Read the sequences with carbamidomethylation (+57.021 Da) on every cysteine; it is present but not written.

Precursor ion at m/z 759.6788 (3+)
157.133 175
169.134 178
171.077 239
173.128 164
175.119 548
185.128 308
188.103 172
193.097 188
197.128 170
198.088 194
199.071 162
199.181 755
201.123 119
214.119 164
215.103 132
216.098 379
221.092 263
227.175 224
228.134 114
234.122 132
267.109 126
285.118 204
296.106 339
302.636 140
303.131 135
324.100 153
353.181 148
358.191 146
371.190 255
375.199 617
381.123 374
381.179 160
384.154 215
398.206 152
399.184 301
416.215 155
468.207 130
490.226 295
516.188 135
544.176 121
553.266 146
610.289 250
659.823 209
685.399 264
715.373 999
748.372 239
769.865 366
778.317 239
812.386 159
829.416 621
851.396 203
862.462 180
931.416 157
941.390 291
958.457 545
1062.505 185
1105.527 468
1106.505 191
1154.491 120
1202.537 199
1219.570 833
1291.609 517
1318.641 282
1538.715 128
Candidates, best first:
1. QSSLCYGYVNFENPKDAER, 99%
Error: -1.0 ppm
Share of listed intensity explained: 69%
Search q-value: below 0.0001
Protein: Polyadenylate-binding protein (EmuJ_000689000, A0A068YAR2)
Fragment annotation: 173.128 -> int(SL-28) | 175.119 -> y1 | 188.103 -> y3(2+) | 193.097 -> int(YG-28) | 198.088 -> b2-18 | 199.071 -> b2-17 | 201.123 -> int(SL) | 214.119 -> int(VN) | 216.098 -> b2 | 221.092 -> int(YG) | 285.118 -> b3-18 | 296.106 -> int(CY-28) | 303.131 -> b3 | 324.100 -> int(CY) | 358.191 -> y6(2+) | 375.199 -> y3 | 381.123 -> int(CYG) | 384.154 -> int(YGY) | 398.206 -> b4-18 | 399.184 -> b4-17 | 416.215 -> b4 | 490.226 -> y4 | 553.266 -> y9(2+) | 610.289 -> y10(2+) | 659.823 -> y11(2+) | 715.373 -> y6 | 769.865 -> y13(2+) | 778.317 -> b7-18 | 812.386 -> y7-17 | 829.416 -> y7 | 851.396 -> y14(2+) | 931.416 -> y15(2+) | 941.390 -> b8-18 | 958.457 -> y8 | 1105.527 -> y9 | 1154.491 -> b10-18 | 1202.537 -> y10-17 | 1219.570 -> y10 | 1318.641 -> y11 | 1538.715 -> y13

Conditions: The origin of the sample is Echinococcus multilocularis. Proteolysis: trypsin. MS/MS fragmentation: HCD.